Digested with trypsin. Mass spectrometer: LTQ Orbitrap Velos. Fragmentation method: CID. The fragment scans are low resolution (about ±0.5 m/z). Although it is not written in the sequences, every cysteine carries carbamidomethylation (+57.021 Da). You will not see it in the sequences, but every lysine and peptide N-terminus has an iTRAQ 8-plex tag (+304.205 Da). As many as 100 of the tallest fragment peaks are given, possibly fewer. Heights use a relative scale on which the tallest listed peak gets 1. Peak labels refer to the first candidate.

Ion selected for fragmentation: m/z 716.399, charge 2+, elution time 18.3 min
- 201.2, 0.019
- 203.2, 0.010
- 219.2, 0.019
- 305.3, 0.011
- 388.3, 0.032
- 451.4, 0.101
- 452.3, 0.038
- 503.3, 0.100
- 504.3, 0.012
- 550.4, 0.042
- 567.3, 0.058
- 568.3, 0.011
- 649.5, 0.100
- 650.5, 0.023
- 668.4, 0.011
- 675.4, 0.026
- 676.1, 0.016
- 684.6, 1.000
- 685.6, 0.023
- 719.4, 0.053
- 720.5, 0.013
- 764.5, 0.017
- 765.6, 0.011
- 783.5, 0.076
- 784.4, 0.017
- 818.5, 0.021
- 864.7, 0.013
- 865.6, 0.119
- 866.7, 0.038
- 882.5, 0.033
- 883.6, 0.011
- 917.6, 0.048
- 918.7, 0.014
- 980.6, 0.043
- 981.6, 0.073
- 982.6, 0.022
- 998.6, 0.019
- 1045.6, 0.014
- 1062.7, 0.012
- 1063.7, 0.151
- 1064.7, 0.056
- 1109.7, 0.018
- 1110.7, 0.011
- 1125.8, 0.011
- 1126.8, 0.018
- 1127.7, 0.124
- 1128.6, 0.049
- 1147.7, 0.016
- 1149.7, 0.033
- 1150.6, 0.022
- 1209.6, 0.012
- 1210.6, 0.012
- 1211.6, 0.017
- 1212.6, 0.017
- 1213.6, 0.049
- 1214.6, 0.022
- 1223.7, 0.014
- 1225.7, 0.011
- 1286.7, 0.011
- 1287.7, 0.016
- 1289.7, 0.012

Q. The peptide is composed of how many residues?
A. The peptide is 7 residues long.

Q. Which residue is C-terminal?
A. Lysine [K].

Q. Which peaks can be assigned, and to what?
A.
y1: 451.4
b1: 452.3
y2: 550.4
b2: 567.3
b2 iso1: 568.3
y3: 649.5
y3 iso1: 650.5
b4: 783.5
b4 iso1: 784.4
y5: 865.6
y5 iso1: 866.7
b5: 882.5
b5 iso1: 883.6
y6: 980.6
b6: 981.6
b6 iso1: 982.6

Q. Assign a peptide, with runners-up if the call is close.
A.
* M[+15.9949]DTDVVK, 0.99

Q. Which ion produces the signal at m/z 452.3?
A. The ion observed at m/z 452.3 is b1. It represents the first residue (M), charge 1+.

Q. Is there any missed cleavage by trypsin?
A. Missed cleavages: none.

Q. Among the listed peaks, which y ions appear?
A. y1, y2, y3, y5 and y6.

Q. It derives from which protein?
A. Ubiquitin-conjugating enzyme E2 H (Ube2h, M0R4P9, Rattus norvegicus), residues 11 to 17 (shared; other genes: 1).